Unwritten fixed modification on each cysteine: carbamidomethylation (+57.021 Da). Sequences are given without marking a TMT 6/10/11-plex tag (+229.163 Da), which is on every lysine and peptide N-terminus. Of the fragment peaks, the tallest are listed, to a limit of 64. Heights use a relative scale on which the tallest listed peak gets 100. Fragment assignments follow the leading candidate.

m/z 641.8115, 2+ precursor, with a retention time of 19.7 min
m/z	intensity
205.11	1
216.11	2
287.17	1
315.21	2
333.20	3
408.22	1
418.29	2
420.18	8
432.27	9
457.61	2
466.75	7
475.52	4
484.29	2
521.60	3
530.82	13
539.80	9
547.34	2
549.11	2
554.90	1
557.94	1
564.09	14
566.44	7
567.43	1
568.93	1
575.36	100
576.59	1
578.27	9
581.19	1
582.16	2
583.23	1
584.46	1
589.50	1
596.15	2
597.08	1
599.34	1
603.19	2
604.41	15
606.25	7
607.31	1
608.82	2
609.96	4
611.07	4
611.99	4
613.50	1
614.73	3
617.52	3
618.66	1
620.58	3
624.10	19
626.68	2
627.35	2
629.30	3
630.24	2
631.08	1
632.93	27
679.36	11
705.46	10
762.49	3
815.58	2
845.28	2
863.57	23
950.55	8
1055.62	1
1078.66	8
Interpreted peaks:
- y3, 333.20
- y4, 420.18
- y6, 578.27
- y7, 679.36
- b3, 604.41
- b4, 705.46
- b5, 762.49
- b6, 863.57
- b7, 950.55
- b8, 1078.66
- prec-18^2, 632.93
Match: NM(ox)ITGTSQAD - 99%
Modified residues: oxidation on M2
Molecular formula: C48[13C]4H88N13[15N]O21S
Theoretical neutral mass: 1281.6074 Da
Error: +0.8 ppm
Matched intensity: 32%
Cleavages seen: 6 of 9
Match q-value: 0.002
Neutral mass: 1281.608 Da
Termini: one end was not made by the enzyme

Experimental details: The material is from Homo sapiens. Sample conditions: run type: fraction series; strain: Jurkat; material: cells; health: T-cell acute lymphoblastic leukemia cell line; time: 4 hours; tmt channels: vehicle (DMSO) x3, ALV1 1 µM, ALV2 1 µM; fraction: 21. Digestion enzyme: trypsin. Instrument: Orbitrap Fusion Lumos (fragmentation by CID). Expect fragment mass errors of up to 0.5 m/z.